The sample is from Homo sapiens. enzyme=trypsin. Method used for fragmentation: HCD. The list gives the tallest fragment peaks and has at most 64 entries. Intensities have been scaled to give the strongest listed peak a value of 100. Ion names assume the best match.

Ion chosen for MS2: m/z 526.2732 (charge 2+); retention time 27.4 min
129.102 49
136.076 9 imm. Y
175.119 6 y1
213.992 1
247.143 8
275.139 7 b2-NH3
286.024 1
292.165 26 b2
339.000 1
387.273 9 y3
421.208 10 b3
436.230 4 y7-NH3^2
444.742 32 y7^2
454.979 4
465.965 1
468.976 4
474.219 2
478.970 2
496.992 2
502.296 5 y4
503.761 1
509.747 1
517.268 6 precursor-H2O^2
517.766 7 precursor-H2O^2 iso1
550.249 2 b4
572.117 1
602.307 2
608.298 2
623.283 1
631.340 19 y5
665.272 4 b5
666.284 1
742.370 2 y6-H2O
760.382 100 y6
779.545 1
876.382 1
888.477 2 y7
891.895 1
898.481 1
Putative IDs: {"YKEEN[Deamidated]LVR": 0.99}
PTMs: deamidation on N5; Elemental formula: C46H74N12O16; Precursor mass error: -2.6 ppm; Backbone bonds with an ion: 6 of 7; Taxon: Homo sapiens; Observed mass: 1050.532 Da; Order taken from the database: L6-V7